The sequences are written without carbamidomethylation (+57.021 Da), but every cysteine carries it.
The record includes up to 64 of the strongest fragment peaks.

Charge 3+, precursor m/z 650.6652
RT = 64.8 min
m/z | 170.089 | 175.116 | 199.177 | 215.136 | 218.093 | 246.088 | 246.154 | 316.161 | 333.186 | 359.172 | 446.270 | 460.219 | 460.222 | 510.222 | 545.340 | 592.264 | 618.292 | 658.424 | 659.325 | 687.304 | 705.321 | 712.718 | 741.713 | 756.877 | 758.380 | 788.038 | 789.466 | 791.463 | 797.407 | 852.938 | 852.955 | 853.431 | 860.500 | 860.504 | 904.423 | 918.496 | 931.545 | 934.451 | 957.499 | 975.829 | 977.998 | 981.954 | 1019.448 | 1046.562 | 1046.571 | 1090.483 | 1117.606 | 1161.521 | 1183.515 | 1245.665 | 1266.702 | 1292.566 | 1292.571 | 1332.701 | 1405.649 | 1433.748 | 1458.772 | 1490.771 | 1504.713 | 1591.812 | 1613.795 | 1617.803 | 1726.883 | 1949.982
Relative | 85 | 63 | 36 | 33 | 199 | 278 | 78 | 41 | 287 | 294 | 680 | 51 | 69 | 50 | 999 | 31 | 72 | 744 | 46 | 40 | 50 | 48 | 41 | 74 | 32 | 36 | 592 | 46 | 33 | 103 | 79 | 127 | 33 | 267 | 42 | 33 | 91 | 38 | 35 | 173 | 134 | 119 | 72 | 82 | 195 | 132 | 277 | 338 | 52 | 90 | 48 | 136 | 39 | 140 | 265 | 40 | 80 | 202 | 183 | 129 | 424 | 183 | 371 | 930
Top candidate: NMITGTSQADAAMLVISAR
Probability: 99%
Formula: C80H140N24O28S2; Calculated monoisotopic mass: 1948.9710 Da; Precursor mass error: +1.4 ppm; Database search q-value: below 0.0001; Organism: Cuniculiplasma divulgatum; Observed mass: 1948.974 Da
Peak assignments: {"y1": 175.116, "y2": 246.154, "y3": 333.186, "y4": 446.270, "y5": 545.340, "y6": 658.424, "y7": 789.466, "y8": 860.504, "y9": 931.545, "y10": 1046.562, "y11": 1117.606, "y12": 1245.665, "y13": 1332.701, "y14": 1433.748, "y15": 1490.771, "y16": 1591.812, "y17 2+": 852.955, "b2": 246.088, "b3": 359.172, "b4": 460.222, "b6": 618.292, "b7": 705.321, "b9": 904.423, "b10": 1019.448, "b11": 1090.483, "b12": 1161.521, "b13": 1292.566, "b14": 1405.649, "b15": 1504.713, "b16": 1617.803, "y3-NH3": 316.161, "b7-H2O": 687.304, "a2": 218.093, "precursor": 1949.982}

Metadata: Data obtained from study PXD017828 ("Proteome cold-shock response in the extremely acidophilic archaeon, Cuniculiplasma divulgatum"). Derived from Cuniculiplasma divulgatum. Recorded for this sample: strain: S5 (JCM 30642T); material: cells; medium: modified DSMZ medium 88. Proteins were cut into peptides with trypsin.